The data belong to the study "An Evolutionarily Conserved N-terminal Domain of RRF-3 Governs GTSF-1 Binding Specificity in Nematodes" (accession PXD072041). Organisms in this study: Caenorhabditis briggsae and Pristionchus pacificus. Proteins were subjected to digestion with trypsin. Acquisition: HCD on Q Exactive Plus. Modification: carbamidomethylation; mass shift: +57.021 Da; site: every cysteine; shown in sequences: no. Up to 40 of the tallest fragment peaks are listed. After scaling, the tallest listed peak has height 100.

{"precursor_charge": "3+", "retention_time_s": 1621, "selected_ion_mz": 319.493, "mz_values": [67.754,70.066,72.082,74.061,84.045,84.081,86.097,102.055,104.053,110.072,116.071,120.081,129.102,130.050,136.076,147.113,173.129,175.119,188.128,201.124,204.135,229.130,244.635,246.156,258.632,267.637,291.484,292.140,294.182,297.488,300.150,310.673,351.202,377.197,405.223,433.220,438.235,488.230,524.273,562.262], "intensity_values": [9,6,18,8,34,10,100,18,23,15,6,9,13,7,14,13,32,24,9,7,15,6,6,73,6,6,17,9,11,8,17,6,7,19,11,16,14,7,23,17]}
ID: EAHLEMAR
Match probability: 90%
PTMs: none
Molecular formula: C39H65N13O13S
Calculated monoisotopic mass: 955.4546 Da
Species: Pristionchus pacificus
Residues the ladder does not order: E1-E5
Peak labels: immonium E-H2O at 84.045, immonium L/I at 86.097, a1 at 102.055, immonium M at 104.053, immonium H at 110.072, y1 at 175.119, y2-NH3 at 229.130, y2 at 246.156, y3 at 377.197, b4-H2O at 433.220, y4-H2O at 488.230, b5-H2O at 562.262